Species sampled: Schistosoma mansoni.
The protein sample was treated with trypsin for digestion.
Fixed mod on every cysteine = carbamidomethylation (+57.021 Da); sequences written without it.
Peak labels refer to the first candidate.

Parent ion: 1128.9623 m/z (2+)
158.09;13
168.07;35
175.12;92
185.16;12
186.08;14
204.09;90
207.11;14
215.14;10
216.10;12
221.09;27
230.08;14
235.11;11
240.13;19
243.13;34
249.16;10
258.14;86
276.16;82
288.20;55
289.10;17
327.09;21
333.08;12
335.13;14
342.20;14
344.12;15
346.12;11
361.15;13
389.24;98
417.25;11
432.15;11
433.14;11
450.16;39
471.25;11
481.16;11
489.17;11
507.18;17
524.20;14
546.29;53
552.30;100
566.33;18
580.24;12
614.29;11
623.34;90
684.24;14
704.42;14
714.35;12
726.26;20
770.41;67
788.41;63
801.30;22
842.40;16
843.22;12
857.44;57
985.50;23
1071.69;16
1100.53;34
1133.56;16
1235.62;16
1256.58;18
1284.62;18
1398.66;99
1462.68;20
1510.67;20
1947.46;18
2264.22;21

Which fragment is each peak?
internal-SF-CO: 207.11
internal-LE-CO: 215.14
internal-QS: 216.10
b2: 221.09
internal-ND: 230.08
internal-SF: 235.11
internal-LE: 243.13
y2-H2O: 258.14
y2: 276.16
internal-CQ: 289.10
internal-DGC: 333.08
b3: 335.13
internal-GNDG: 344.12
internal-GCQ: 346.12
y3: 389.24
b4-H2O: 432.15
b4-NH3: 433.14
b4: 450.16
b5-H2O: 489.17
b5: 507.18
y4: 552.30
y5: 623.34
y6: 770.41
y7: 857.44
y8: 985.50
y9: 1100.53
y11-CH4SO: 1284.62
y13-CH4SO: 1398.66

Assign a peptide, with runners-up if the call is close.
YGNDGCQGGTM(ox)DQSFAYLEK
Confidence in the match: 0.99

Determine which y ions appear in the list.
y2, y3, y4, y5, y6, y7, y8 and y9.

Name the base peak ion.
The ion observed at m/z 552.30 is y4. It represents the last 4 residues (YLEK), charge 1+.

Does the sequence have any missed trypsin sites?
No missed sites.

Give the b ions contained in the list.
b2, b3, b4 and b5.